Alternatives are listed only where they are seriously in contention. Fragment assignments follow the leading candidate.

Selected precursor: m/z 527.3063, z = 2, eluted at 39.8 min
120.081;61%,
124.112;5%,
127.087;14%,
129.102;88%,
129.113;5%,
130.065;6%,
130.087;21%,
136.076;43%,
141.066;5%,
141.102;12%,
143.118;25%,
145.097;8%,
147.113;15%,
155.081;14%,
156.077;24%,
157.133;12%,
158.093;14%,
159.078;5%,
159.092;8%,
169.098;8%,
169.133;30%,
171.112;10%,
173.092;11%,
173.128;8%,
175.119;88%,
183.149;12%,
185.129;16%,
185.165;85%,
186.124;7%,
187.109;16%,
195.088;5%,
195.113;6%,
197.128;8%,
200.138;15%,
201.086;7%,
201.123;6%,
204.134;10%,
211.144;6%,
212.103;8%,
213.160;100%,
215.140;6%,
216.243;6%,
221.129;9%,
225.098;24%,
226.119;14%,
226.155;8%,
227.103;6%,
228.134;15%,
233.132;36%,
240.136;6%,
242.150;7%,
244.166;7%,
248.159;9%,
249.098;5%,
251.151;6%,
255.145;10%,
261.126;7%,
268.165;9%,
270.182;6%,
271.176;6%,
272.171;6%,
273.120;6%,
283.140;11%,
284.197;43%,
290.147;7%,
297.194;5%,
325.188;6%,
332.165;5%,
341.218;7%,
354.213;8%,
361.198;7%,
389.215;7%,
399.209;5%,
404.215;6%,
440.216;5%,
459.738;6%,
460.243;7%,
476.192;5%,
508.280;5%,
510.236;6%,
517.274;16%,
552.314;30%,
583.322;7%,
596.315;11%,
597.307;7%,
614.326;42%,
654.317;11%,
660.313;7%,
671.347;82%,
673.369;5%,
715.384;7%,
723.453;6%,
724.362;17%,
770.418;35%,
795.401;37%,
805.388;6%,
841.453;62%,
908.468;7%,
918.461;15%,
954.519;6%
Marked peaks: 175.12 -> y1, 290.15 -> y2, 389.22 -> y3, 517.27 -> y5, 614.33 -> y6, 671.35 -> y7, 770.42 -> y8, 841.45 -> y9, 213.16 -> b2, 284.20 -> b3, 158.09 -> y1-NH3, 273.12 -> y2-NH3, 596.32 -> y6-H2O, 654.32 -> y7-NH3, 185.17 -> a2, 212.10 -> int(GPG), 226.12 -> int(PGA), 228.13 -> int(AVG), 283.14 -> int(GPGA), 325.19 -> int(AVGP), 341.22 -> int(LAVG), 440.22 -> int(PGAVD), 129.11 -> R immonium
ID: VLAVGPGAVDR (0.99)
Modifications: none
Theoretical neutral mass: 1052.5978 Da
Error: +0.2 ppm
Share of listed intensity explained: 42%
Bond coverage: 8 of 10
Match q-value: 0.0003
Further peaks fit a co-eluting peptide: M(ox)IAGDTYLR (2+, m/z 528.26): 261.13 -> b2, 332.17 -> b3, 552.31 -> y4, 724.36 -> y6, 795.40 -> y7

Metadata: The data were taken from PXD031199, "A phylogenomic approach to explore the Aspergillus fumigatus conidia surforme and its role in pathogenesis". Sample conditions: material: conidial surface peptides (trypsin shaving); medium: potato dextrose agar. Enzyme used for proteolysis: trypsin. Instrument | Q Exactive HF.